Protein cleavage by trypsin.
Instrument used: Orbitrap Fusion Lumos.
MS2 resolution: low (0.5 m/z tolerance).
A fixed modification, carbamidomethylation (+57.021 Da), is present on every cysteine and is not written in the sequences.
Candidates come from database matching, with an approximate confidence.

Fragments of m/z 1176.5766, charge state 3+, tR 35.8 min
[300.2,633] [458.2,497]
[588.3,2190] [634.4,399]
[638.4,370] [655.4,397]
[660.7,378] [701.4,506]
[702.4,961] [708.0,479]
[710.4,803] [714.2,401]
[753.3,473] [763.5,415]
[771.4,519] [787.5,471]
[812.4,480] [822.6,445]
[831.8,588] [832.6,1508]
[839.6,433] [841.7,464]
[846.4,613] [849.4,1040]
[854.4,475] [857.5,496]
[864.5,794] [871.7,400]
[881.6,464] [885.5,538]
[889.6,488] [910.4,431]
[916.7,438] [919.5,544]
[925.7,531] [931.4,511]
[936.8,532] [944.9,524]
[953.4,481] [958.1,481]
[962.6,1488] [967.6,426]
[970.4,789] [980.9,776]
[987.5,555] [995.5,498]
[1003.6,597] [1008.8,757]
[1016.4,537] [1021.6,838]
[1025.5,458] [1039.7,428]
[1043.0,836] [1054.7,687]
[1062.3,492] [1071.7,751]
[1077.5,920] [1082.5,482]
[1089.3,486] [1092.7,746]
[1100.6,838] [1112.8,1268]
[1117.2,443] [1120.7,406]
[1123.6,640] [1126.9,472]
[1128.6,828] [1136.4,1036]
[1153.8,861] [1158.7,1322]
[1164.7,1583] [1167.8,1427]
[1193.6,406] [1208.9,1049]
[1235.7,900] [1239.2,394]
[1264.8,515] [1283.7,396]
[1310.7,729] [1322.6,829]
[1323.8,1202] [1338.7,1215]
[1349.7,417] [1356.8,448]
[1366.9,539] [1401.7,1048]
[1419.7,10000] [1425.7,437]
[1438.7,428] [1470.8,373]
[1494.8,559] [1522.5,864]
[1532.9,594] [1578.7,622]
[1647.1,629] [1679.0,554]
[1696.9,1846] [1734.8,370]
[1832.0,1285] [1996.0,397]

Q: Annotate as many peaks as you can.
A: 588.3: y6 | 702.4: y7 | 849.4: y8 | 962.6: y9 | 1077.5: y10 | 1164.7: y11 | 1235.7: y12 | 1322.6: y13 | 1419.7: y14 | 710.4: y14 2+ | 1532.9: y15 | 1734.8: y17 | 1832.0: y18 | 916.7: y18 2+ | 655.4: b7 | 1071.7: b11 | 1128.6: b12 | 1338.7: b14 | 1696.9: b18 | 1996.0: b21 | 1283.7: b27 2+ | 1470.8: b30 2+ | 638.4: b7-NH3 | 1054.7: b11-NH3 | 1100.6: a12 | 1401.7: y28 2+ or y14-H2O

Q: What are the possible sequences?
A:
1. VSVGALKADETGPIGEGDPSDIPSASDLFNPGTSAR - 99%

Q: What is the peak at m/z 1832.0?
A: The signal at m/z 1832.0 is annotated y18: the last 18 residues (PSDIPSASDLFNPGTSAR), charge 1+.